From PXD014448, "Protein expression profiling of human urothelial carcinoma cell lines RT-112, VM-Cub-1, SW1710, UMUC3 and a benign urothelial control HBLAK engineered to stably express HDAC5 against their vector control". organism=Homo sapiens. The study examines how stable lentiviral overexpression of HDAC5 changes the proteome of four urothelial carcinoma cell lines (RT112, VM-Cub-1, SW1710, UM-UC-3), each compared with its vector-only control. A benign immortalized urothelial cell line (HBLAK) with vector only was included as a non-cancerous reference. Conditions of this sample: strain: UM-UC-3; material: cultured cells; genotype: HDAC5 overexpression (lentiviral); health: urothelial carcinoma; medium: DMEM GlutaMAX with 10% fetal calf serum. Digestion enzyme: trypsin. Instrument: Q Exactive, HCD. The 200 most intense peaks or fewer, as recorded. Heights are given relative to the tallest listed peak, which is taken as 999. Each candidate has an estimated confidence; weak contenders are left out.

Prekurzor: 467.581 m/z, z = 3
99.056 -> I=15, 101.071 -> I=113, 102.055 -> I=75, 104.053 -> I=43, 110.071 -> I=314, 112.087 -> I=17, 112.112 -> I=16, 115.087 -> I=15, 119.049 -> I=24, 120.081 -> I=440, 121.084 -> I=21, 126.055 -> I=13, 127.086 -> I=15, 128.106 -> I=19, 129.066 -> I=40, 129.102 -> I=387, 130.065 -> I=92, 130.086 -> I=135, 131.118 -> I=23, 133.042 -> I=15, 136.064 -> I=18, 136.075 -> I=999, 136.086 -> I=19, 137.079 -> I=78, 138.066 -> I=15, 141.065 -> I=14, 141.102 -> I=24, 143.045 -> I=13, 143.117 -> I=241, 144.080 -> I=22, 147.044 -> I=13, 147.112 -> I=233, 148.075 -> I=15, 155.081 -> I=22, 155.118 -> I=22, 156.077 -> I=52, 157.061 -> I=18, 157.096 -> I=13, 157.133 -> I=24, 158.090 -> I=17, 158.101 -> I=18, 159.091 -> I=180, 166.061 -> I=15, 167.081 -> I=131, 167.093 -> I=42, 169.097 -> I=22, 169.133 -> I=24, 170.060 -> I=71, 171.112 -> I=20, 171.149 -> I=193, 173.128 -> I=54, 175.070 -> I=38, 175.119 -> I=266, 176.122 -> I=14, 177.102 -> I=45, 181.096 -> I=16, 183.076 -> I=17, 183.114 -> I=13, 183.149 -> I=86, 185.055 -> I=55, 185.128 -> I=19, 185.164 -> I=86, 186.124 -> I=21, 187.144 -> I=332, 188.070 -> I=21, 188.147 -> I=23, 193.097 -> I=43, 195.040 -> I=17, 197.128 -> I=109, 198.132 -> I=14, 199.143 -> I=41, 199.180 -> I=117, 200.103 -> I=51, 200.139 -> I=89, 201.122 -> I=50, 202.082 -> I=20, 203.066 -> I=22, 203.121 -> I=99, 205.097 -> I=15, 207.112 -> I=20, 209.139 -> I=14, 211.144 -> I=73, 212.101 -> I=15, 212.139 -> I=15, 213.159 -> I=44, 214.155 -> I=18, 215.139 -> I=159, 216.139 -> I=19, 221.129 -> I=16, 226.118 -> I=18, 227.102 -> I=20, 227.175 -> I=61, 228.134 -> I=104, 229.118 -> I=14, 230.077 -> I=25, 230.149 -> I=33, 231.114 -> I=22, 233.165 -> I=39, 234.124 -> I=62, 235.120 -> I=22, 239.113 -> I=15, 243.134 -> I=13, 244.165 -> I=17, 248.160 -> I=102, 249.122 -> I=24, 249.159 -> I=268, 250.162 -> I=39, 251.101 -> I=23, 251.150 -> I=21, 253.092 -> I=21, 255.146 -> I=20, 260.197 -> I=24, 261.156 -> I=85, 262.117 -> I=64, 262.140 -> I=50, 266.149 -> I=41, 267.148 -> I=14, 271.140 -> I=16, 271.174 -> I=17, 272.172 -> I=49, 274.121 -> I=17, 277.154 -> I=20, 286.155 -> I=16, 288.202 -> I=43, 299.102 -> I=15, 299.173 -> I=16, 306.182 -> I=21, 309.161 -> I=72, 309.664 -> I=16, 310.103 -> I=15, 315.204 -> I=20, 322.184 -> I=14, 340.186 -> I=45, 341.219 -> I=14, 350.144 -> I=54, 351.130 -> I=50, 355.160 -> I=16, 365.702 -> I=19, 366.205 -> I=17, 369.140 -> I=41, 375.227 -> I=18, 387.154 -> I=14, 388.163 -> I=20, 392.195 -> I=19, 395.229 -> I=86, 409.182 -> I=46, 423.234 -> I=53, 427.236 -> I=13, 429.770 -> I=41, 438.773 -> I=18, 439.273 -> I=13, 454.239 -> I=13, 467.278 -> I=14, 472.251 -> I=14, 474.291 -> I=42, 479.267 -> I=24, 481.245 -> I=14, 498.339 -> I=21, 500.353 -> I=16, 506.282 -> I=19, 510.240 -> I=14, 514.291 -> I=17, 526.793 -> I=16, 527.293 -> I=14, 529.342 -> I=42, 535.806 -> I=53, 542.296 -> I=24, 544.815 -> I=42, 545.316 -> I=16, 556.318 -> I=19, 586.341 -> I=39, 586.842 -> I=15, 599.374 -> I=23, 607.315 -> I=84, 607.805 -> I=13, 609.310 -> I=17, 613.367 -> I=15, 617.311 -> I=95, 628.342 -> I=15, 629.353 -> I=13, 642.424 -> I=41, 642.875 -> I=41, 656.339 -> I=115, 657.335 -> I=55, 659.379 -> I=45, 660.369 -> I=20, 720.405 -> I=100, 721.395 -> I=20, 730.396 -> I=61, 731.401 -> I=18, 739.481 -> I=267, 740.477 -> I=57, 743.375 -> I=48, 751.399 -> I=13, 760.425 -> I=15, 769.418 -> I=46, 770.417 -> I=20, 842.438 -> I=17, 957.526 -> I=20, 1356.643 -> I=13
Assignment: DNTINLIH[+57.0215]TFR
Assignment confidence: likely, 75%
Assigned peaks:
m/z 175.12: y1
m/z 322.18: y2
m/z 423.23: y3
m/z 617.31: y4
m/z 309.16: y4^2
m/z 730.40: y5
m/z 365.70: y5^2
m/z 957.53: y7
m/z 479.27: y7^2
m/z 535.81: y8^2
m/z 230.08: b2
m/z 158.09: y1-NH3
m/z 481.25: b8-NH3^2
m/z 202.08: a2
m/z 110.07: imm. H
m/z 112.09: imm. R-NH3
m/z 120.08: imm. F
m/z 121.08: imm. F M+1
m/z 176.12: y1 M+1
m/z 309.66: y4^2 M+1
m/z 366.21: y5^2 M+1
m/z 731.40: y5 M+1